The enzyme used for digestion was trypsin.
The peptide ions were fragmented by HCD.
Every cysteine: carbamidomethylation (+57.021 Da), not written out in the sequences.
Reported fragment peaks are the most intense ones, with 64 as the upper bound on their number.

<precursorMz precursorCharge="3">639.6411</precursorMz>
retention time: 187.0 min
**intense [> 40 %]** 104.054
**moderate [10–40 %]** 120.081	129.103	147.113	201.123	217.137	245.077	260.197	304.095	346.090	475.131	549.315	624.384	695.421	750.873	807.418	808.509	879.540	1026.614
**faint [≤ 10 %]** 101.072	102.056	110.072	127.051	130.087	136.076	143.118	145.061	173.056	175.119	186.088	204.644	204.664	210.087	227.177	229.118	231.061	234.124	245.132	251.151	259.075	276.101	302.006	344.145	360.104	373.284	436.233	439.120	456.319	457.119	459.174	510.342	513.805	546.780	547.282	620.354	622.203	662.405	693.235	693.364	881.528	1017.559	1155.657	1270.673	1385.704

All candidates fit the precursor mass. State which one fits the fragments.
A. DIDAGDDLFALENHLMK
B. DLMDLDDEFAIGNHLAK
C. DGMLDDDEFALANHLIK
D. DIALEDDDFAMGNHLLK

Result: C, DGMLDDDEFALANHLIK.

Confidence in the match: 99%
Peak labels: 147.113 y1, 260.197 y2, 373.284 y3, 510.342 y4, 624.384 y5, 695.421 y6, 808.509 y7, 879.540 y8, 1026.614 y9, 513.805 y9²⁺, 1155.657 y10, 1270.673 y11, 1385.704 y12, 693.364 y12²⁺, 750.873 y13²⁺, 807.418 y14²⁺, 173.056 b2, 304.095 b3, 129.103 y1-H2O, 130.087 y1-NH3, 145.061 a2, 276.101 a3, 186.088 int. AN, 201.123 int. LD-CO, 217.137 int. ML-CO, 227.177 int. LI, 229.118 int. LD, 231.061 int. DD, 245.077 int. DE, 245.132 int. ML, 251.151 int. HL, 344.145 int. LDD, 346.090 int. DDD, 360.104 int. DDE, 436.233 int. LANH, 459.174 int. LDDD, 475.131 int. DDDE, 102.056 imm(E), 104.054 imm(M), 110.072 imm(H), 120.081 imm(F)